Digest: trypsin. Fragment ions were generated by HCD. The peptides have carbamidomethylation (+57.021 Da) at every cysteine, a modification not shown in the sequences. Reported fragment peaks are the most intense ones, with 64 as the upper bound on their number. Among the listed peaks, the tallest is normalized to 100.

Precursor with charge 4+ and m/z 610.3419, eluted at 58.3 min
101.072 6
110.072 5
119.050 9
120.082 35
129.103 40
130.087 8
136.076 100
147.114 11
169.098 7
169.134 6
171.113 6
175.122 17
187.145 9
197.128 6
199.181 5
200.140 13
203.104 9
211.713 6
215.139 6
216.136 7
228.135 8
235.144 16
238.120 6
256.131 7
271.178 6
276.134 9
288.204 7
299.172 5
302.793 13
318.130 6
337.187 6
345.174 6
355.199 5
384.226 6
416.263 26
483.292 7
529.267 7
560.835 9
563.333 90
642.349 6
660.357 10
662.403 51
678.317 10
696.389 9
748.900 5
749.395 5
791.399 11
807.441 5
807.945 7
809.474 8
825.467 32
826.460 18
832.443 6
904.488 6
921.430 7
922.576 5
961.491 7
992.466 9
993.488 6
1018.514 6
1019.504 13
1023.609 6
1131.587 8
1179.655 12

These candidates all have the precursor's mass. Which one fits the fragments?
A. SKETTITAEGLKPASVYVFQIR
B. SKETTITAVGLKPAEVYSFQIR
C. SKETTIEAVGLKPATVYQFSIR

SKETTITAEGLKPASVYVFQIR, option A.

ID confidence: secure
Peak identities: 101.072 (immonium Q), 120.082 (immonium F), 136.076 (immonium Y), 169.098 (internal PA), 171.113 (internal GL), 175.122 (y1+), 187.145 (internal TI-CO), 197.128 (internal TI-H2O), 203.104 (internal TT), 215.139 (internal TI), 216.136 (b2+), 238.120 (internal PAS-H2O), 256.131 (internal PAS), 271.178 (y2-NH3+), 276.134 (internal FQ), 288.204 (y2+), 345.174 (b3+), 355.199 (internal PASV), 384.226 (internal KPAS), 416.263 (y3+), 529.267 (b5-H2O+), 563.333 (y4+), 642.349 (b6-H2O+), 660.357 (b6+), 662.403 (y5+), 748.900 (b15-H2O++), 749.395 (b15-NH3++), 807.441 (b16++), 807.945 (b16++ 13C), 825.467 (y6+), 832.443 (b8+), 961.491 (b9+), 1018.514 (b10+), 1131.587 (b11+), 1179.655 (y10+)